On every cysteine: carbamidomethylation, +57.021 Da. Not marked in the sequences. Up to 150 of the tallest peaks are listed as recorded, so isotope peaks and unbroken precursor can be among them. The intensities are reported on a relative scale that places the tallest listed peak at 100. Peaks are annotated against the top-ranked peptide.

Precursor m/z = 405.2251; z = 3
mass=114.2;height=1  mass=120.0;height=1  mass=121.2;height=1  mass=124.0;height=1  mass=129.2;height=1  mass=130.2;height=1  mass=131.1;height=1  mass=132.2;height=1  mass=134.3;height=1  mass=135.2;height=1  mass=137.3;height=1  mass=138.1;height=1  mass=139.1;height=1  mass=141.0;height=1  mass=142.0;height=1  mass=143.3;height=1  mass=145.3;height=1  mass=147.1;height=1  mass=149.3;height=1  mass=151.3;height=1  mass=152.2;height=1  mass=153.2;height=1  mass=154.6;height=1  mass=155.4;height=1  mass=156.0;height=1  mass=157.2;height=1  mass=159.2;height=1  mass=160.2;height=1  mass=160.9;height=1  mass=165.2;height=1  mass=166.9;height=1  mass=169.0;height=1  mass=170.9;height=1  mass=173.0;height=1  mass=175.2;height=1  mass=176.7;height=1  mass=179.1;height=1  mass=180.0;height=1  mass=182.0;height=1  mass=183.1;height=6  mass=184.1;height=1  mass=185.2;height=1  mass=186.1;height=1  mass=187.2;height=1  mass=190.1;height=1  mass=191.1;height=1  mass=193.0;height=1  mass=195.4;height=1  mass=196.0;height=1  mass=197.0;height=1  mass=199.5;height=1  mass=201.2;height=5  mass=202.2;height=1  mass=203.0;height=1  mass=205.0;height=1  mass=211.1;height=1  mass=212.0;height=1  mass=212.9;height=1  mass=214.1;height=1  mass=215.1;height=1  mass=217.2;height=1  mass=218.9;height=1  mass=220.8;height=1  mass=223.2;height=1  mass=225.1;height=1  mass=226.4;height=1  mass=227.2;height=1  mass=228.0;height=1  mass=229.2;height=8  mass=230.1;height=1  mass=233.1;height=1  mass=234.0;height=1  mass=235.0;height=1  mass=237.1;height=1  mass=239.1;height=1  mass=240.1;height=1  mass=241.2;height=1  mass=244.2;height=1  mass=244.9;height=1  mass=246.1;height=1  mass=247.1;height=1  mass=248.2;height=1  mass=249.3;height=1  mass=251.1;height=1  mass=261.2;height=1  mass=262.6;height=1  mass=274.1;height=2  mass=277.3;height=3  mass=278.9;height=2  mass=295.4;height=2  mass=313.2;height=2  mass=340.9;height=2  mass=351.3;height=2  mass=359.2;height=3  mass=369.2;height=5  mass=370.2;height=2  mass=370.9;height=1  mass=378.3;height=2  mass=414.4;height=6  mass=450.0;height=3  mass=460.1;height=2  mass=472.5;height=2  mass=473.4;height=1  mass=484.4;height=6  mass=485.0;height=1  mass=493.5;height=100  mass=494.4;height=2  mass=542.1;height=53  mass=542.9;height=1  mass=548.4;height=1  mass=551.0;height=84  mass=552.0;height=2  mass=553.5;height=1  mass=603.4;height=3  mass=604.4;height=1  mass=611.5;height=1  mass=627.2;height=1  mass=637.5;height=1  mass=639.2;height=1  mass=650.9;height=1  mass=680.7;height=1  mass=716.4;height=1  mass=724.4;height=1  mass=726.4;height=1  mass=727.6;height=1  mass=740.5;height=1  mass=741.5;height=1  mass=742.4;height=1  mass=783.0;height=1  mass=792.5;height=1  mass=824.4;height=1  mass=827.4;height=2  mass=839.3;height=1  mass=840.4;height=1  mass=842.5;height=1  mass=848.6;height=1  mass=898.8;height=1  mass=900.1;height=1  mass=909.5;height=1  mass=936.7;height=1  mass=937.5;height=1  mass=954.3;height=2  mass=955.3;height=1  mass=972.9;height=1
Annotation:
y5+	603.4
y7++ +SH	414.4
y8++ +A	450.0
y9++ +S	493.5
y10++ +D	551.0
b2+ +ID	229.2
y9-H2O++	484.4
y10-H2O++	542.1
b4-H2O+	369.2
a2+	201.2
y5+ isotope	604.4
Likeliest peptide: IDSASHMIVLK 99%
Monoisotopic mass: 1212.6536 Da; Backbone bonds with an ion: 5 of 10; Taxon: Bacillus subtilis; Neutral mass: 1212.653 Da; Residues the ladder does not order: S5-H6, M7-K11

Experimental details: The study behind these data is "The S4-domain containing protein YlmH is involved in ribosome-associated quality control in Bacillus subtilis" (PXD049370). Taxon: Bacillus subtilis subsp. subtilis str. 168. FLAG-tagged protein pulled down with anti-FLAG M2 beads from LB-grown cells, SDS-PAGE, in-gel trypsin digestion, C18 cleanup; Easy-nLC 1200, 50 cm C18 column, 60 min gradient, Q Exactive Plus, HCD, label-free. The protease used was trypsin. The data come from Q Exactive Plus. MS2 resolution: low (0.5 m/z tolerance).